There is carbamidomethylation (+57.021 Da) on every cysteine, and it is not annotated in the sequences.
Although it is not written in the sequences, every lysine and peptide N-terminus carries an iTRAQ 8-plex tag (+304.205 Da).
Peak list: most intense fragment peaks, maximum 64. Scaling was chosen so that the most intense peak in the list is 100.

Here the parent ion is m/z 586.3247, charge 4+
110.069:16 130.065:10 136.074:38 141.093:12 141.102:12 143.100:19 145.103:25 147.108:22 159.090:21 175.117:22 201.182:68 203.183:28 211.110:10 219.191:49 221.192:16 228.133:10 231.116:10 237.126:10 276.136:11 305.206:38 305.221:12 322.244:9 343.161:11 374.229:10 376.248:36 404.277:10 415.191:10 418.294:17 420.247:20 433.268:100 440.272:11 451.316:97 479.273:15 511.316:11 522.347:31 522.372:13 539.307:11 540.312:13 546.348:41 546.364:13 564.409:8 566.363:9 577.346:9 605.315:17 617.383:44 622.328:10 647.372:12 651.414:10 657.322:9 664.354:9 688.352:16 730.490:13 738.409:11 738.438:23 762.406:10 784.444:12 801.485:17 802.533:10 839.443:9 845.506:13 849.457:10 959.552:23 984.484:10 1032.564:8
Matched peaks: y1 +K = 451.316; y2 +A = 522.347; y4 +SE = 738.438; b1 +Q = 433.268; b2 +L = 546.348; b3 +A = 617.383; b4 +L = 730.490; b5 +D = 845.506; b6 +N = 959.552; y5-NH3 = 849.457; int LDN = 343.161
Likeliest peptide: QLALDNLEQFQSEAK
ID confidence: 0.99
Mods: only the fixed ones
Formula: C89[13C]14H168N26[15N]2O33
Precursor mass error: -1.8 ppm

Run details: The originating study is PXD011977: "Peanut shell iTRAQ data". Sampled organism(s): Arachis hypogaea. Experimental condition: run type: fraction series; material: shell; extract: high-pH reversed-phase peptide fraction; itraq channels: mixed treatment conditions. Digestion was done with trypsin. Spectra were acquired on TripleTOF 5600.